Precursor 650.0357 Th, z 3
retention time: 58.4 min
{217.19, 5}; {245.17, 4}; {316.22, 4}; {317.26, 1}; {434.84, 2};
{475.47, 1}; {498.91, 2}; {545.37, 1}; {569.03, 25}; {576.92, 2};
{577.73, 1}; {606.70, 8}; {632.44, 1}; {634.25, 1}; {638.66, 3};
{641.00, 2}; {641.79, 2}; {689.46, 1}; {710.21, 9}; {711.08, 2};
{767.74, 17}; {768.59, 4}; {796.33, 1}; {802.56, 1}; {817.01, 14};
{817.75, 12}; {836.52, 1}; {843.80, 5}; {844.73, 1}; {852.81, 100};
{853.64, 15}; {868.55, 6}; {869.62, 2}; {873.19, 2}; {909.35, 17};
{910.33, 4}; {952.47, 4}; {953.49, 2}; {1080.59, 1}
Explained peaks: 217.19 is a2, 245.17 is b2, 316.22 is b3, 434.84 is y8^2, 569.03 is y16^3, 576.92 is y11^2, 606.70 is y17^3, 710.21 is y13^2, 767.74 is y14^2, 852.81 is y16^2, 868.55 is y8, 869.62 is y8+i, 909.35 is y17^2, 952.47 is b9, 953.49 is b9+i, 1080.59 is b10
Best candidate: MLAVDHEGVKPDILILGK (0.99)
Modifications: none
Molecular formula: C88H150N22O25S
Cleavages seen: 8 of 17
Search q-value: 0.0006
Measured neutral mass: 1947.085 Da

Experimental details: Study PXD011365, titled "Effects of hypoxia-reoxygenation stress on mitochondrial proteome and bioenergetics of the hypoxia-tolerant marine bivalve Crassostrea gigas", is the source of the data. Species sampled: Magallana gigas. The sample: material: gill mitochondria. Peptides were generated by digestion with trypsin. The data were collected using CID fragmentation. Fragments were measured at unit resolution, so match them within 0.5 m/z.